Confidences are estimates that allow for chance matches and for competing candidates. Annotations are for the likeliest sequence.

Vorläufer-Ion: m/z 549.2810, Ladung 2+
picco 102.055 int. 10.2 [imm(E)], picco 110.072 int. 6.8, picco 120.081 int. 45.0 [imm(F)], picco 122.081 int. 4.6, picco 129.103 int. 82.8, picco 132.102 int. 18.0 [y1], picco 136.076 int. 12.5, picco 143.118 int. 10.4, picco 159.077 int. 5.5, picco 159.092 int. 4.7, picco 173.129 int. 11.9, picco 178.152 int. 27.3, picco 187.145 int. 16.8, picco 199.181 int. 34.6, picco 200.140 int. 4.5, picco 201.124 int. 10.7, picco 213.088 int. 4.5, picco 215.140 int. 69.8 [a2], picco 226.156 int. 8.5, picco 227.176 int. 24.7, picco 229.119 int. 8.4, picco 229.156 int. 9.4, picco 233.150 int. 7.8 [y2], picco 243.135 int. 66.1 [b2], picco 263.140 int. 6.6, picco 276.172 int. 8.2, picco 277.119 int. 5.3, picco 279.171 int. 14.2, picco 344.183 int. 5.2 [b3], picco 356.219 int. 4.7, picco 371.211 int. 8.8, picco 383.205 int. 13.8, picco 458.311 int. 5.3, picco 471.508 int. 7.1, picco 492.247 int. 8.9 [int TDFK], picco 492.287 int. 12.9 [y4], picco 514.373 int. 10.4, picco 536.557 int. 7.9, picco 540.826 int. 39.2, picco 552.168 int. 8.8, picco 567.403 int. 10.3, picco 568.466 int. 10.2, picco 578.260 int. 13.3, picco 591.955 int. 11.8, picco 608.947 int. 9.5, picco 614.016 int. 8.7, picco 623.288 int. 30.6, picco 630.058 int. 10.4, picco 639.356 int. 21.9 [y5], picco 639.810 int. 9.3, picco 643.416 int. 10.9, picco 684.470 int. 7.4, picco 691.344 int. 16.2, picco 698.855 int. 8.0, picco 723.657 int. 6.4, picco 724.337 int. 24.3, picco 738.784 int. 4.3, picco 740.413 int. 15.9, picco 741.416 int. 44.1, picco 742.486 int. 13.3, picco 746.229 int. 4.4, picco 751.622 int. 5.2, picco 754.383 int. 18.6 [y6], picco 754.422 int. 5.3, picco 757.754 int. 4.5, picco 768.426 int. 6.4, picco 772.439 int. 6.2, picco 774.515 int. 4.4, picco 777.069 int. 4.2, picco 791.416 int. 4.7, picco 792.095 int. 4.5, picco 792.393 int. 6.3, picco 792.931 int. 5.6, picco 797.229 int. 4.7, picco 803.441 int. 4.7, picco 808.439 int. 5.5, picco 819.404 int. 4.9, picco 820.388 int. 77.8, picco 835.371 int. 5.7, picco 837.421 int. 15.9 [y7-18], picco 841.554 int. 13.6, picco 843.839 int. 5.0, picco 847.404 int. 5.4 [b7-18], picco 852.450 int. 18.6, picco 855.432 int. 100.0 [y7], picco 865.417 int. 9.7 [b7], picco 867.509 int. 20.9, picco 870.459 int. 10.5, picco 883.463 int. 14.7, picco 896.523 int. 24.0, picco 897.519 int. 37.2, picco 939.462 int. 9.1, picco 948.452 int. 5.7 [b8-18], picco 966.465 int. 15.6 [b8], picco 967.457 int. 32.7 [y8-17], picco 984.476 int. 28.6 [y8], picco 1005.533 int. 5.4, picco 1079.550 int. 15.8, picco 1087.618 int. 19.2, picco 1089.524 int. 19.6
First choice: LETDFKMTL, secure, 99%
Modified residues: none | Elemental formula: C49H80N10O16S | Matched intensity: 32% | Bond coverage: 7 of 8 | Source protein: Transcription factor RFX3 (RFX3, P48380) | Organism: Homo sapiens | Observed mass: 1096.547 Da | Residues the ladder does not order: K6-M7

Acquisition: Taxon: Homo sapiens. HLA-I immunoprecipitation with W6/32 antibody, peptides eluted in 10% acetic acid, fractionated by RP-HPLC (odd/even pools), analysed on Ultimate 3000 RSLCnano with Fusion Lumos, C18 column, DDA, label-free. Conditions of this sample: strain: ECN90 beta-cell line; material: pancreatic beta cells; treatment: interferon-alpha; fraction: odd HPLC fractions pool. Digestion enzyme: none used.